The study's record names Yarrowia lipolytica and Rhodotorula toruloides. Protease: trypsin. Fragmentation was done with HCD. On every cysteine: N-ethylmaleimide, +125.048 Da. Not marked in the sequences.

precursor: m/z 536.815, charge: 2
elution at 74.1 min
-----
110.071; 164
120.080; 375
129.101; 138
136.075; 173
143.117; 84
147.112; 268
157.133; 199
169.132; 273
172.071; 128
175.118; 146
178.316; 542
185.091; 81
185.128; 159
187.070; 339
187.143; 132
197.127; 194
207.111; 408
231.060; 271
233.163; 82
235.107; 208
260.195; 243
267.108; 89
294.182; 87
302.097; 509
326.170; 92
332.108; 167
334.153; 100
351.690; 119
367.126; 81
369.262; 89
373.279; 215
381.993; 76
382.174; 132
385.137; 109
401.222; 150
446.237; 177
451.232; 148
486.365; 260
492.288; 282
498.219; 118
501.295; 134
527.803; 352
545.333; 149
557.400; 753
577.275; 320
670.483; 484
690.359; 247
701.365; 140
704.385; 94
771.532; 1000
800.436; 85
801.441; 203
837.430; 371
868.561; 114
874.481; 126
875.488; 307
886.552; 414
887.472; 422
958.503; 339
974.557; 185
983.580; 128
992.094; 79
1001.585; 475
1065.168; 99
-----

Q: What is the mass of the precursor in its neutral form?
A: Taking the proton mass 1.00728 off the m/z and then multiplying by 2 gives 1071.615 Da.

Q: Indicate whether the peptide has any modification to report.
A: Yes. What should be reported: deamidation on N2.

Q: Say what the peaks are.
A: y1 = 147.112, y2 = 260.195, y3 = 373.279, y4 = 486.365, y5 = 557.400, y6 = 670.483, y7 = 771.532, y8 = 886.552, y9 = 1001.585, y9^2+ = 501.295, b2 = 187.070, b3 = 302.097, y1-H2O = 129.101, y9-H2O = 983.580, y9-H2O^2+ = 492.288, b4-H2O = 385.137, b5-H2O = 498.219, p-H2O^2+ = 527.803, int(LA-CO) = 157.133, int(LA) = 185.128, int(N[Deamidated]D) = 231.060, int(N[Deamidated]DT) = 332.108

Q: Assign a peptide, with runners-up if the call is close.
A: AN[Deamidated]DTLAIILK
Reliability: confident, 99%
Other contenders: none